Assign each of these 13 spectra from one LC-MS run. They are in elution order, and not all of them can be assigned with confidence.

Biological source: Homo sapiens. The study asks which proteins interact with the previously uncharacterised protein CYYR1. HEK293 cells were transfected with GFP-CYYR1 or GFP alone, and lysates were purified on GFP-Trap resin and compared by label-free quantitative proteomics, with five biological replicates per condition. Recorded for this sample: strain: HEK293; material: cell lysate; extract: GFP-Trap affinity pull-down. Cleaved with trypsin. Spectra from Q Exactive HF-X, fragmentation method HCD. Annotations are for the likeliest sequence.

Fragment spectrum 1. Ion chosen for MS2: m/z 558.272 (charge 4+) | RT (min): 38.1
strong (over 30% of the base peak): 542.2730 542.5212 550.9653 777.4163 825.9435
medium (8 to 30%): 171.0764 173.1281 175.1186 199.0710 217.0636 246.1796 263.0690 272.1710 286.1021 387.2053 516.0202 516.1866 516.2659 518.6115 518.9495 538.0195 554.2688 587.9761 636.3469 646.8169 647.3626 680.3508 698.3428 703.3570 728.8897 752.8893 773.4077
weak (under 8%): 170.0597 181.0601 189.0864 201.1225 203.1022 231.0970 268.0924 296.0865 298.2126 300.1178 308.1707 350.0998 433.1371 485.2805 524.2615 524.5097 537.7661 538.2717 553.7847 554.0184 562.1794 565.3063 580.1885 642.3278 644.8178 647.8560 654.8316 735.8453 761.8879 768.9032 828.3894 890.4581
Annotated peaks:
- 171.08: int. ST-H2O
- 189.09: int. ST
- 199.07: b2-CH4SO
- 203.10: int. TE-CO
- 231.10: int. TE
- 246.18: y2
- 263.07: b2
- 286.10: b3-CH4SO
- 350.10: b3
- 433.14: b4-H2O
- 518.61: y12³⁺
- 518.95: y12³⁺+i
- 542.27: precursor-CH4SO⁴⁺
- 542.52: precursor-CH4SO⁴⁺+i
- 550.97: y13³⁺
- 554.02: precursor-NH3⁴⁺
- 554.27: precursor-NH3⁴⁺+i
- 562.18: b5-H2O
- 580.19: b5
- 647.36: y10²⁺
- 728.89: y11²⁺
- 768.90: y12-NH3²⁺
- 777.42: y12²⁺
- 825.94: y13²⁺
- 890.46: y14²⁺
Likeliest peptide: M(+15.99)DSTEPPYSQK(+14.02)RYEEIVK (confidence 0.25) or M(+15.99)DSTEPPYSQKR(+14.02)YEEIVK (confidence 0.10)

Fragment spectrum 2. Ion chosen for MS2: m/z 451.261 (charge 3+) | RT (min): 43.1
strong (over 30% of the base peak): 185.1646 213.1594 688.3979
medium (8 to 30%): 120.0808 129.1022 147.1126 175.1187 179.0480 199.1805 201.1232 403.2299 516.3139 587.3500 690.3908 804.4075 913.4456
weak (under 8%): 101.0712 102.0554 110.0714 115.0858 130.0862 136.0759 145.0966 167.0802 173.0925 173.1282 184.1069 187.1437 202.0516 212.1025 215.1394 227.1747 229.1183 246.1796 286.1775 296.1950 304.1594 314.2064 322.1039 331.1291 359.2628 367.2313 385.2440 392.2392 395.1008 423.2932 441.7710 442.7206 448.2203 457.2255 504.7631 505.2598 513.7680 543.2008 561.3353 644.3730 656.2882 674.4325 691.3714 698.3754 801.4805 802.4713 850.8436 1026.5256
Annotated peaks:
- 102.06: imm. E
- 110.07: imm. H
- 185.16: a2
- 213.16: b2
- 215.14: y2-H2O
- 448.22: y9-H2O²⁺
- 457.23: y9²⁺
- 504.76: y10-H2O²⁺
- 505.26: y10-NH3²⁺
- 513.77: y10²⁺
- 913.45: y9
- 1026.53: y10
Likeliest peptide: VLIIGSGGREHTL (confidence 0.40)

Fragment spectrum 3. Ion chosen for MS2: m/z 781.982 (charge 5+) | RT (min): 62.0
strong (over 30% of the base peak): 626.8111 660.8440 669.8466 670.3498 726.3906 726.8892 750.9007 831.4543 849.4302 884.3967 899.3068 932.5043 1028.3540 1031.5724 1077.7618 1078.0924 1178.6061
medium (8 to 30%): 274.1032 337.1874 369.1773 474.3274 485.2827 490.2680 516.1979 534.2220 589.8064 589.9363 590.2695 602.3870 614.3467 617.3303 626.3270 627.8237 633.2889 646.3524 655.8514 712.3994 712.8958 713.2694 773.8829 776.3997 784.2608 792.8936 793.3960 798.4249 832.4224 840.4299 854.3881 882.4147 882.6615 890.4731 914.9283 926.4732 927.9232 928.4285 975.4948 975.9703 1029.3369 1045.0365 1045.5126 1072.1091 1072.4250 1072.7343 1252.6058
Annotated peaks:
- 589.94: y16³⁺
- 590.27: y16³⁺+i
- 626.81: y11²⁺
- 792.89: b14²⁺
- 793.40: b14²⁺+i
- 798.42: y7
- 840.43: b15-H2O²⁺
- 849.43: b15²⁺
- 884.40: y16²⁺
- 926.47: b17²⁺
- 927.92: y17²⁺
- 928.43: y17²⁺+i
- 1252.61: y11
Likeliest peptide: NS(+79.97)PVTKTPPRDLPTIPGVTSPSSDEPPMEASQSHLR (confidence 0.40) or NSPVTKT(+79.97)PPRDLPTIPGVTSPSSDEPPMEASQSHLR (confidence 0.10)

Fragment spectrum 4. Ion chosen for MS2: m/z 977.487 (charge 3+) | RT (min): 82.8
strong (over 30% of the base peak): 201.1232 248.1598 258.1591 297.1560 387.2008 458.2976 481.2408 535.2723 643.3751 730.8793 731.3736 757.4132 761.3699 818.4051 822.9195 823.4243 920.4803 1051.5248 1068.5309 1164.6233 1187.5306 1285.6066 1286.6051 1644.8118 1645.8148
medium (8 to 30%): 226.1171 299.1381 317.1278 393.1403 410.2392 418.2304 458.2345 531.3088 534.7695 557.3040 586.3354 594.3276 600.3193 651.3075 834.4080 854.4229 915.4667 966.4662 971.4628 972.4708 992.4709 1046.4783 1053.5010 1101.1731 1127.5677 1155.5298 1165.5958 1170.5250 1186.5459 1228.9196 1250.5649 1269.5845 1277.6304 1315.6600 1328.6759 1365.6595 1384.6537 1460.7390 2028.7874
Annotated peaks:
- 248.16: y2
- 297.16: int. PAQ
- 317.13: b3
- 410.24: int. PAQI
- 458.30: y4
- 481.24: int. PSPAQ
- 600.32: b6
- 643.38: y6
- 730.88: y13²⁺
- 757.41: y7
- 822.92: y15²⁺
- 823.42: y15²⁺+i
- 920.48: y8
- 971.46: precursor-H2O³⁺
- 1051.52: y9
- 1164.62: y10
- 1170.53: b12-NH3
- 1187.53: b12
- 1269.58: b13-NH3
- 1286.61: b13
- 1365.66: b14-H2O
- 1460.74: y13
- 1644.81: y15
- 1645.81: y15+i
Likeliest peptide: MGQLGLGNQ(+0.98)TDAVPSPAQIMYNGQPITK (confidence 0.35) or MGQLGLGN(+0.98)QTDAVPSPAQIMYNGQPITK (confidence 0.30) or MGQLGLGNQTDAVPSPAQIMYNGQPITK via the M+1 peak (confidence 0.10) or MGQLGLGNQTDAVPSPAQ(+0.98)IMYNGQPITK (confidence 0.05)
Protein: Protein RCC2 (RCC2, Q9P258) | Protein positions: 231-258 | Protein's organism: Homo sapiens

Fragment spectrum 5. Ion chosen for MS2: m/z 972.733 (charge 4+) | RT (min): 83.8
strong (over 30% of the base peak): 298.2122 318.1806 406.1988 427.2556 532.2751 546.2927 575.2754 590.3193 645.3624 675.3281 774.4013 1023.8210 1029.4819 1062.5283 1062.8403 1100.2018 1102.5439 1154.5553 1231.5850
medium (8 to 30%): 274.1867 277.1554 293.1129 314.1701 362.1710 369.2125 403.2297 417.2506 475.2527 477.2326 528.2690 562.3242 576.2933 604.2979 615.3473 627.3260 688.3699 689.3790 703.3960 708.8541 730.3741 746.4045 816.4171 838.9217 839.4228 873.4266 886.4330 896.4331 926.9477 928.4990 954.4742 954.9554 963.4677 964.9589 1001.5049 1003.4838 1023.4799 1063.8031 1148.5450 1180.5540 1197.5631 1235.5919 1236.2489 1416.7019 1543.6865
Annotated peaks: -
Likeliest peptide: unknown

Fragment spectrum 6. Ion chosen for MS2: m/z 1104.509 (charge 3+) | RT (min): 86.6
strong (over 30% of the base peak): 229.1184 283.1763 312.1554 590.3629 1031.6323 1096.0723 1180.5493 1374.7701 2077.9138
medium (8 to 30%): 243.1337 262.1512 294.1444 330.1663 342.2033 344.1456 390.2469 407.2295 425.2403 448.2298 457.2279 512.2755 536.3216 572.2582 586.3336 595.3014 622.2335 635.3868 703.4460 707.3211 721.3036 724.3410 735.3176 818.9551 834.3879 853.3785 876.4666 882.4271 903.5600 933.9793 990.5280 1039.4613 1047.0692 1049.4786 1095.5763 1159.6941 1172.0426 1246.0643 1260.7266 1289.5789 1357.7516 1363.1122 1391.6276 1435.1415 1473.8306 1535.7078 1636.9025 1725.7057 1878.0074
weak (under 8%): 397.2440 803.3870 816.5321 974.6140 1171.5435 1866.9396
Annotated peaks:
- 243.13: b2
- 262.15: y2
- 283.18: int. PGK
- 312.16: b3-H2O
- 330.17: b3
- 425.24: b4-H2O
- 448.23: y3
- 512.28: b5-H2O
- 595.30: y4
- 707.32: y5-NH3
- 724.34: y5
- 803.39: b8-H2O
- 853.38: y6
- 1039.46: y19²⁺
- 1171.54: y22-H2O²⁺
- 1172.04: y22-H2O²⁺+i
- 1180.55: y22²⁺
- 1246.06: y23²⁺
- 1289.58: y24²⁺
- 1363.11: y25²⁺
- 1391.63: y26²⁺
- 1435.14: y27²⁺
- 2077.91: y19
Likeliest peptide: ELSLSGFSMPGKP(+15.99)GVVCVE(-18.01)GPQSACEEFWSR (confidence 0.25) or ELSLSGFSMPGKPGVVCVE(-18.01)GP(+15.99)QSACEEFWSR (confidence 0.15)

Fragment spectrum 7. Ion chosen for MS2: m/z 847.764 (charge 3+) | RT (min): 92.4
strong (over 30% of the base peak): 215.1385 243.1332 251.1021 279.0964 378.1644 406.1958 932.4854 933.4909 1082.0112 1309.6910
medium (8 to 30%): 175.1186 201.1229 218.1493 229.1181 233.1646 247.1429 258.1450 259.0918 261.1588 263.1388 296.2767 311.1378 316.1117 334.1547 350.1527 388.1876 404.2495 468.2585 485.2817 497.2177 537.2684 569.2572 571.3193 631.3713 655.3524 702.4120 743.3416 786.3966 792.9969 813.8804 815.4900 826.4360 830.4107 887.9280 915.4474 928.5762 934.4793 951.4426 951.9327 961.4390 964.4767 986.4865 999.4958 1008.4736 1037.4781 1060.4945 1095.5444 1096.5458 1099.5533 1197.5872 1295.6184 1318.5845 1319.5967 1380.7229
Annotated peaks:
- 201.12: y2-NH3
- 215.14: a2
- 218.15: y2
- 243.13: b2
- 258.15: int. SVA
- 404.25: y4
- 631.37: y6
- 702.41: y7
- 815.49: y8
- 830.41: b7
- 928.58: y9
- 961.44: b8
- 1060.49: b9
- 1197.59: b21²⁺
- 1318.58: b11
- 1319.60: b11+i
Likeliest peptide: ELRETNSMVEEFM(+15.99)LLANISVAK via the M+1 peak (confidence 0.99)
Modifications: oxidation on M13 | Protein: Exosome complex exonuclease RRP44 (DIS3, Q9Y2L1) | Protein positions: 655-676 | Protein's organism: Homo sapiens

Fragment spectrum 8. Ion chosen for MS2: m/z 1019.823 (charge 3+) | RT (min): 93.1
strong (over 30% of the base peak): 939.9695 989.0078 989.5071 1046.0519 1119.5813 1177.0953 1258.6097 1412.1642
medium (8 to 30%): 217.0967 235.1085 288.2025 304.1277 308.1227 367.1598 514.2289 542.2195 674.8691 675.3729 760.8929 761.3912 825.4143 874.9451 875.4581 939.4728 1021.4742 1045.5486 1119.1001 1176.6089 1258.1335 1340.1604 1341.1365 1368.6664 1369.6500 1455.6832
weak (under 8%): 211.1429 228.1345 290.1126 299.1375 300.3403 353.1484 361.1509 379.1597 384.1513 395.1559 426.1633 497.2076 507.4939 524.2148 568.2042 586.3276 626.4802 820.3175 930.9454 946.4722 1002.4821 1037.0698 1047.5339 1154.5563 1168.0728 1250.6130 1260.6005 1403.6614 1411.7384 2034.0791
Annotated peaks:
- 217.10: b2-H2O
- 235.11: b2
- 288.20: y2
- 304.13: b3-H2O
- 361.15: b4-H2O
- 379.16: b4
- 395.16: int. SSGY
- 514.23: a5
- 524.21: b5-H2O
- 542.22: b5
- 675.37: y11²⁺
- 761.39: y13²⁺
- 820.32: b7
- 875.46: y15²⁺
- 930.95: y16-H2O²⁺
- 939.97: y16²⁺
- 989.51: y17²⁺
- 1046.05: y18²⁺
- 1119.58: y19²⁺
- 1168.07: y20-H2O²⁺
- 1177.10: y20²⁺
- 1258.61: y21²⁺
- 1340.16: y22²⁺
- 1368.67: y23²⁺
- 1403.66: y24-NH3²⁺
- 1412.16: y24²⁺
- 1455.68: y25²⁺
Likeliest peptide: FSSGYYDFLVEVEGDN(+0.98)RYIANTVELR (confidence 0.35) or FSSGYYDFLVEVEGDNRYIAN(+0.98)TVELR (confidence 0.35)

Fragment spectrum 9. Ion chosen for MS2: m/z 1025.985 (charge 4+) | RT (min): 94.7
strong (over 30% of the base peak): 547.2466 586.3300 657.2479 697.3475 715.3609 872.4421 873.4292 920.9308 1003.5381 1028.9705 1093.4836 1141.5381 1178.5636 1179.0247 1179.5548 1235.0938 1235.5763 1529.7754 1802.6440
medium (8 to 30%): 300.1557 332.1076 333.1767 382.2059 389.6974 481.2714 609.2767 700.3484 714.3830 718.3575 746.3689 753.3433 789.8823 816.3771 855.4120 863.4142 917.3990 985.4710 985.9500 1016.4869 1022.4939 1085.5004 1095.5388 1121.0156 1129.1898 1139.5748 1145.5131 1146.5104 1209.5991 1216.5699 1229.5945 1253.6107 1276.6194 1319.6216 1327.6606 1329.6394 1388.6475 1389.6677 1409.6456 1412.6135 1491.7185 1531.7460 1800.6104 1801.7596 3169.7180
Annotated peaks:
- 332.11: int. SED
- 333.18: y3
- 609.28: y5
- 657.25: int. PPMSED
- 697.35: b6-H2O
- 715.36: b6
- 746.37: y14²⁺
- 789.88: y15²⁺
- 816.38: b14²⁺
- 863.41: y16²⁺
- 920.93: y17²⁺
- 985.47: y18²⁺
- 1022.49: b18²⁺
- 1028.97: y19²⁺
- 1085.50: y20²⁺
- 1095.54: y10
- 1121.02: y21²⁺
- 1129.19: y31³⁺
- 1178.56: y22²⁺
- 1179.02: b21-H2O²⁺
- 1179.55: b21-NH3²⁺
- 1209.60: y11
- 1235.09: y23²⁺
- 1319.62: y12-H2O
- 1491.72: y14
Likeliest peptide: ESKEQLPPMSEDFLLDALSEDFSGPQNASSLKFEDAK via the M+1 peak (confidence 0.65)

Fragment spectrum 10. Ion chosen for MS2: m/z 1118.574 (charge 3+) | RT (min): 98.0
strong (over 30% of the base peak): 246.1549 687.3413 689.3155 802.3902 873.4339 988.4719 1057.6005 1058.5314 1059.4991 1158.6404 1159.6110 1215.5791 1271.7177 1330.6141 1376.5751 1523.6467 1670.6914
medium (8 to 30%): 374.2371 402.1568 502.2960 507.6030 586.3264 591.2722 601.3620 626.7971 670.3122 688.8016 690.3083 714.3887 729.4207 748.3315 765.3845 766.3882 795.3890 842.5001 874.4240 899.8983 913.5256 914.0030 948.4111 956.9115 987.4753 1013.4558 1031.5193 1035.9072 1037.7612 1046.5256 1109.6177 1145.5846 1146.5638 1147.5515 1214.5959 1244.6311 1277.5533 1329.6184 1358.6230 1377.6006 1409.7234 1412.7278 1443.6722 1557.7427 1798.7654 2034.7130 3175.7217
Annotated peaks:
- 374.24: y3
- 502.30: y4
- 601.36: y5
- 670.31: b7-NH3
- 687.34: b7
- 729.42: y6
- 766.39: b8-H2O
- 842.50: y7
- 1046.53: b10
- 1057.60: y10
- 1145.58: b11
- 1158.64: y11
- 1271.72: y12
Likeliest peptide: FSGAPNLPVYVVDCSSSGTSILTGSAIQVQNIK via the M+1 peak (confidence 0.90)
Modifications: none | Protein: Structural maintenance of chromosomes flexible hinge domain-containing protein 1 (SMCHD1, A6NHR9) | Protein positions: 972-1004 | Protein's organism: Homo sapiens

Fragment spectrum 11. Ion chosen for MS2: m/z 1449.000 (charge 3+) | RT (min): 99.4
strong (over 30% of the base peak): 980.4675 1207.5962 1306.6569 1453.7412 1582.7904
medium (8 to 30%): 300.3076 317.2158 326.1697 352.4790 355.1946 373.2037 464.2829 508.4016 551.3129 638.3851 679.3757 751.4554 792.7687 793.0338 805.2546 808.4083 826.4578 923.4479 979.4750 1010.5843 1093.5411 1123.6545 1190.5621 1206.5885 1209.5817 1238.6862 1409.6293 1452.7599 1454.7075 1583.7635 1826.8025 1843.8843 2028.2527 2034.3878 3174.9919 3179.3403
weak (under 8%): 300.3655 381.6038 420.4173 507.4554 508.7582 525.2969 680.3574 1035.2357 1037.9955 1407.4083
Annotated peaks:
- 317.22: y3
- 326.17: int. PEV
- 355.19: b4-H2O
- 373.20: b4
- 464.28: y4
- 551.31: y5
- 680.36: y6
- 808.41: y7
- 826.46: b8
- 923.45: y8
- 980.47: y9
- 1010.58: b10
- 1093.54: y10
- 1123.65: b11
- 1190.56: y11-NH3
- 1207.60: y11
- 1238.69: b12
- 1306.66: y12
- 1453.74: y13
- 1582.79: y14
- 2034.39: b37-H2O²⁺
Likeliest peptide: TASIKPEVALLDTQDMENMSDDDGWEFVNLGDQQ(+0.98)SFGIK (confidence 0.55) or TASIKPEVALLDTQDMENMSDDDGWEFVNLGDQ(+0.98)QSFGIK (confidence 0.35)
Protein: Importin-5 (IPO5, O00410) | Protein positions: 633-671 | Protein's organism: Homo sapiens

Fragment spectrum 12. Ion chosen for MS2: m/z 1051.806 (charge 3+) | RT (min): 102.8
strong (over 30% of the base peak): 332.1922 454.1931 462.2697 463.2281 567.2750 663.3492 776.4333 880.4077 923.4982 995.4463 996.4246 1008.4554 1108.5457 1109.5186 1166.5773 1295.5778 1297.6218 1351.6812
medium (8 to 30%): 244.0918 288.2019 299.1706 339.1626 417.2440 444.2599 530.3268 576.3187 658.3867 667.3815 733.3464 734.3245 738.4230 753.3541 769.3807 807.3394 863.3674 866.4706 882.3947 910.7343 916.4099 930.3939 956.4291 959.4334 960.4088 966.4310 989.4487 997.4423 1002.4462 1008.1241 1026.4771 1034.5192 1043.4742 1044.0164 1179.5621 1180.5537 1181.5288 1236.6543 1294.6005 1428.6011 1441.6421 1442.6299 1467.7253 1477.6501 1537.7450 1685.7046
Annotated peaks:
- 299.17: b3
- 332.19: y3
- 463.23: y4
- 576.32: y5
- 663.35: y6
- 776.43: y7
- 923.50: y8
- 995.45: b9
- 1034.52: y9-NH3
- 1166.58: y10
- 1297.62: y11
- 1467.73: y13
- 1477.65: y27²⁺
Likeliest peptide: AQVCQQAEHS(-18.01)FAGM(+15.99)PCGIMDQFISLMGQK (confidence 0.25) or AQVCQQAE(-18.01)HSFAGM(+15.99)PCGIMDQFISLMGQK (confidence 0.10)

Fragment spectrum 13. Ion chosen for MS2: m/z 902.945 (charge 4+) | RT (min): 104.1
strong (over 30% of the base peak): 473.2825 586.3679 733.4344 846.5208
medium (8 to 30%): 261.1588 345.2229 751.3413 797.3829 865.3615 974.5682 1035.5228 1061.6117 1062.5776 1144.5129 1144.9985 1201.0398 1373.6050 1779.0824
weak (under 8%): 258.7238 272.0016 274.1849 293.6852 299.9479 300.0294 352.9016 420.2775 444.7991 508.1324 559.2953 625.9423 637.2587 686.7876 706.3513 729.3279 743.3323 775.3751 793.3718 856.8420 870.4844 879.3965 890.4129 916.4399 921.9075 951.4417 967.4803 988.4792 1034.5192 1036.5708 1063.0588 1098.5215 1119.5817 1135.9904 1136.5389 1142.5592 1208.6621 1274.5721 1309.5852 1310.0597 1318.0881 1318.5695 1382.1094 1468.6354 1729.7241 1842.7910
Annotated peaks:
- 261.16: int. LF
- 274.18: y2
- 293.69: y5²⁺
- 345.22: y3
- 473.28: y4
- 586.37: y5
- 733.43: y6
- 846.52: y7
- 974.57: y8
- 1061.61: y9
- 1135.99: b22-NH3²⁺
- 1144.51: b22²⁺
- 1201.04: b23²⁺
- 1208.66: y10
- 1274.57: b24²⁺
- 1309.59: b25-NH3²⁺
- 1318.09: b25²⁺
- 1373.61: b26-NH3²⁺
- 1382.11: b26²⁺
Likeliest peptide: NAD(-18.01)CSSGPGQRVCVIDEIGKM(+15.99)ELFSQLFIQAVR (confidence 0.05) or NADCSSGPGQRVCVID(-18.01)EIGKM(+15.99)ELFSQLFIQAVR (confidence 0.05) or NADCSSGPGQRVCVIDEIGKM(+15.99)E(-18.01)LFSQLFIQAVR (confidence 0.05) or NADCSSGPGQRVCVIDE(-18.01)IGKM(+15.99)ELFSQLFIQAVR (confidence 0.05)